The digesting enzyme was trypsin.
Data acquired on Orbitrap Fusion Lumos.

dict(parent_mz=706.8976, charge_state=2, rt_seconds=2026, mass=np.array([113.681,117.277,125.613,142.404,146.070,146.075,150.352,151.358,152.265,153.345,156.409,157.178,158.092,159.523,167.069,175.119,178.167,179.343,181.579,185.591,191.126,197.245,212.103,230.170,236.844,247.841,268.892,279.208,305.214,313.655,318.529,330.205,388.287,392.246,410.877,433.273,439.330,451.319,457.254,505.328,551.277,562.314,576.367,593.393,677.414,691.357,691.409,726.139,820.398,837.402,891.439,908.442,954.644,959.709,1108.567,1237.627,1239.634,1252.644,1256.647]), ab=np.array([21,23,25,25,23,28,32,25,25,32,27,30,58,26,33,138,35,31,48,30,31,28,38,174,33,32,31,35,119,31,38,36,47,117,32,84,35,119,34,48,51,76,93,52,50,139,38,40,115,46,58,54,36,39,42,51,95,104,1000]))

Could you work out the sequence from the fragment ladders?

The neutral mass calculated from the precursor m/z 706.8976 and charge 2+ is 1411.781 Da.

b series, read from the N-terminus, starting from a proton (1.007):
b1 433.273: +432.266 = Q with the terminal +304.21
b2 562.314: +129.041 = E
b3 691.357: +129.043 = E
b4 820.398: +129.041 = E
b5 891.439: +71.041 = A
Difference between MH+ less water and the last b ion: 503.34 = a gap that may be A + K(+304.21) (this step gives no order)

Putting the steps together: [+304.2071]-QEEEA<gap 503.34>. This is not a full sequence.

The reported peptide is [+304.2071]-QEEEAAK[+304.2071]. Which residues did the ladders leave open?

503.34 Da is AK[+304.2071], whose residues add up to 503.339.
Peptide mass: 1411.780 Da (calculated).

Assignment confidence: 95%
Peak labels: b3 = 691.357, intact tag = 305.214, y1 = 451.319, b4 = 820.398, y3-NH3 = 576.367, b1 = 433.273, b2 = 562.314, b5 = 891.439, y3 = 593.393, y2-NH3 = 505.328